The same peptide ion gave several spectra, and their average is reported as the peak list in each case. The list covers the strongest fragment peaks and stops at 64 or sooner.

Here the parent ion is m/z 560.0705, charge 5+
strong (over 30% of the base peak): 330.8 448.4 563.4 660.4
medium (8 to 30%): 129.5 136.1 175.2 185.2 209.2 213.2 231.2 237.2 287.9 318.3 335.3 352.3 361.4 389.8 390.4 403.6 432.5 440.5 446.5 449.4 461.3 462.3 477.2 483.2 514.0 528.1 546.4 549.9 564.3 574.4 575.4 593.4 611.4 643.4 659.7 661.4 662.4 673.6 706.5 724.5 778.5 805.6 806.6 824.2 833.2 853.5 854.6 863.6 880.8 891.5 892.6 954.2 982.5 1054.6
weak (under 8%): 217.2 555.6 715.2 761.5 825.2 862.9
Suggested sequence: HVSHLFGLYPGHTMSLEETPDLC(cam)R, probability 0.99
Mods: carbamidomethylation on C23
Elemental formula: C123H186N34O37S2
Monoisotopic mass: 2795.3160 Da
Matched intensity: 66%
Cleavages seen: 16 of 23
Stretches of unproven order: H1-V2, S3-H4, P10-H12, T13-S15, L16-E17
Assignments: y1 175.2 | y2 335.3 | y3 448.4 | y4 563.4 | y5 660.4 | y5^2 330.8 | y6 761.5 | b2 237.2 | b4 461.3 | b4^2 231.2 | b5 574.4 | b5^2 287.9 | b6^2 361.4 | b7 778.5 | b7^2 389.8 | b8 891.5 | b8^2 446.5 | b9 1054.6 | b9^2 528.1 | b12^2 673.6 | b15^2 833.2 | b15^3 555.6 | b17^2 954.2 | y15-H2O^2 862.9 | b13-H2O^2 715.2 | a2 209.2 | a5 or y4-NH3 546.4 | imm Y 136.1 | y3 isotope 449.4 | b4 isotope 462.3 | y4 isotope 564.3 | y5 isotope 661.4 | b8 isotope 892.6

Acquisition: Sampled organism(s): Zea mays. Which fragmentation method? HCD. Expect fragment mass errors of up to 0.5 m/z.